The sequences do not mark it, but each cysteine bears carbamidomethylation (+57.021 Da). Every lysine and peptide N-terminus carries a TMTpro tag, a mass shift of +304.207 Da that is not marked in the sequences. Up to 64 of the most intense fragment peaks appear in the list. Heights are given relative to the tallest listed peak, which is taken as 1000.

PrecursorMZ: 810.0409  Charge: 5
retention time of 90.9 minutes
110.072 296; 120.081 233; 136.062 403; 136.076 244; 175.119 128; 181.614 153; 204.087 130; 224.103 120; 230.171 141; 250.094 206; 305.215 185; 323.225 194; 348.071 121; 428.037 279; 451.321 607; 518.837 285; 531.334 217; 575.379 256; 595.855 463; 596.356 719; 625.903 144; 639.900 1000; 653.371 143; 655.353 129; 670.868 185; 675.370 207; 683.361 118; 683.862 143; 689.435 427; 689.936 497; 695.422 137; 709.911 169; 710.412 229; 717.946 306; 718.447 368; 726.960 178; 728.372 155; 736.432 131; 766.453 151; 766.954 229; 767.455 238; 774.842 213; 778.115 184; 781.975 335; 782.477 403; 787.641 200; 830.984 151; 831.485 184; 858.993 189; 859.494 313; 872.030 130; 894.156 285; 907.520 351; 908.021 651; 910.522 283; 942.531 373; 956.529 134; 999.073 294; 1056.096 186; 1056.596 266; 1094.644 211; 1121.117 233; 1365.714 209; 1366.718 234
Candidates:
- KIGELEVGQM[+15.9949]ENIS[+79.9663]PGQIIDEPIRPVNIPR (prob. 98%)
PTMs: oxidation on M10 and phosphorylation on S14 | Mass error: +2.8 ppm | Explained intensity: 46% | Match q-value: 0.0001 | Protein match: Unconventional myosin-Va (Myo5a, Q99104) | Organism: Mus musculus
Fragment matches: y1 175.119, whole tag 305.215, b4 2+ 518.837, y9 2+ 531.334, b5 2+ 575.379, y10 2+ 595.855, b6 2+ 639.900, y11 2+ 653.371, b7 2+ 689.435, b7 2+ iso1 689.936, y6 695.422, y12 2+ 709.911, y12 2+ iso1 710.412, b8 2+ 717.946, b8 2+ iso1 718.447, y13 2+ 766.453, y13 2+ iso1 766.954, y13 2+ iso2 767.455, b9 2+ 781.975, b9 2+ iso1 782.477, y15 2+ 858.993, y15 2+ iso1 859.494, y16 2+ 907.520, y16 2+ iso1 908.021

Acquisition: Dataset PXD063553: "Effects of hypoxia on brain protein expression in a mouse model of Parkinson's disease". Species: Mus musculus. The study tests whether chronic continuous hypoxia (11% oxygen) prevents neurodegeneration in a mouse Parkinson's disease model made by intrastriatal injection of alpha-synuclein preformed fibrils, with alpha-synuclein monomer as the control. Substantia nigra proteomes and phosphoproteomes from four groups (monomer or fibril injection, each under normoxia or hypoxia) were quantified by TMTpro multiplexing. Conditions of this sample: strain: C57BL/6J; material: substantia nigra; extract: phosphopeptide enrichment (Fe-NTA); method: TMTpro multiplex, Orbitrap LC-MS/MS; mixed conditions: alpha-synuclein monomer or preformed fibril injection, normoxia (21% oxygen) or hypoxia (11% oxygen). Digestion: trypsin. Spectra were acquired by HCD fragmentation.